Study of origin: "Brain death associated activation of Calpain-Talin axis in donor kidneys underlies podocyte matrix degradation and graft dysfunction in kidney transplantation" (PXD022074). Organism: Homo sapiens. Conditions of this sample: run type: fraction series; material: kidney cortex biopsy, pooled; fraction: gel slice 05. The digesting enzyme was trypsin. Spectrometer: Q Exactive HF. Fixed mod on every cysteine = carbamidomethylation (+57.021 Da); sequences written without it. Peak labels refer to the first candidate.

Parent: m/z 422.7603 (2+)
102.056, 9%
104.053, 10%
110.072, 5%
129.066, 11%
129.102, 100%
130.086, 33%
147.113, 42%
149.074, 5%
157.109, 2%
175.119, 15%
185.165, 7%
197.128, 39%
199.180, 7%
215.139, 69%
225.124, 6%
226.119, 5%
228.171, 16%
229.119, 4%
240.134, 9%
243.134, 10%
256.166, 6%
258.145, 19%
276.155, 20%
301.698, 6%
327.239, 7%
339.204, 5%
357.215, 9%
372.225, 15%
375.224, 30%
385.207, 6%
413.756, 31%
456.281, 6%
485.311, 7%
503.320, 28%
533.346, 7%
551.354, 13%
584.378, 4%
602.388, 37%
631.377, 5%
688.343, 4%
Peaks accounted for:
102.056  a1
129.102  y1-H2O
130.086  y1-NH3
147.113  y1
215.139  a2
225.124  b2-H2O
228.171  VK internal
229.119  VE internal
243.134  b2
258.145  y2-H2O
276.155  y2
301.698  y5(2+)
327.239  VKV internal
357.215  y3-H2O
375.224  y3
413.756  precursor-H2O(2+)
456.281  VKVE internal
485.311  y4-H2O
503.320  y4
551.354  b5-H2O
584.378  y5-H2O
602.388  y5
Proposed peptides:
  EIVKVEK (0.99)
Modified residues: none | Calculated mass: 843.5066 Da | Precursor error: -0.6 ppm | Bond coverage: 5 of 6 | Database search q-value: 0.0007 | Protein match: von Willebrand factor A domain-containing protein 8 (VWA8, A3KMH1) | Position in protein: 375-381 | Observed mass: 843.506 Da | Order not shown by the fragments: E1-I2